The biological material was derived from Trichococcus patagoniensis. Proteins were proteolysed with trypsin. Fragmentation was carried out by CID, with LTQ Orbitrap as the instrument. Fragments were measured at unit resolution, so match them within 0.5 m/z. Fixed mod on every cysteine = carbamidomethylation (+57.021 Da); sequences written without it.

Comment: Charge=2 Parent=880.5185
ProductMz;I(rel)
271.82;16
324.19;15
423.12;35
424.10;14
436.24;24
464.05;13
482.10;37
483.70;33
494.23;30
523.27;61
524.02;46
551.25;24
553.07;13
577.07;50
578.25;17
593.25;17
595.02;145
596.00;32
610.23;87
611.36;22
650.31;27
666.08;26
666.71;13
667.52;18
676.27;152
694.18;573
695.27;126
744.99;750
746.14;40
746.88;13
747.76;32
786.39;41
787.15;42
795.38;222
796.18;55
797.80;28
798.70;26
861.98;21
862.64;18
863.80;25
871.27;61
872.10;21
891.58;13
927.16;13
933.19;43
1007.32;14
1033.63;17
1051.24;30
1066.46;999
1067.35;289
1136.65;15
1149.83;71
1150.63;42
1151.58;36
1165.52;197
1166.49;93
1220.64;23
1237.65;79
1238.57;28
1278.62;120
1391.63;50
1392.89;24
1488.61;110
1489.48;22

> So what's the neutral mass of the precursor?
1759.022 Da, found by subtracting 1.00728 from the m/z and multiplying the difference by 2.

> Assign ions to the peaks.
1066.46 is y9, 744.99 is y13^2+, 694.18 is b7, 1067.35 is y9 M+1, 795.38 is y14^2+, 1165.52 is y10, 676.27 is b7-H2O, 695.27 is b7 M+1, 1278.62 is y11, 1488.61 is y13, 1166.49 is y10 M+1, 610.23 is y5, 1237.65 is b12, 523.27 is y4, 1391.63 is y12, 1150.63 is b11, 786.39 is y14-H2O^2+, 482.10 is b5, 1151.58 is b11 M+1, 1238.57 is b12 M+1, 436.24 is y3, 1220.64 is b12-NH3, 1489.48 is y13 M+1, 611.36 is y5 M+1

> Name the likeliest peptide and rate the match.
1. AVTPILVPLFVSSFNR, probability 0.90

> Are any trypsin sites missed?
Missed sites: 0.

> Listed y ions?
y3, y4, y5, y9, y10, y11, y12, y13 and y14.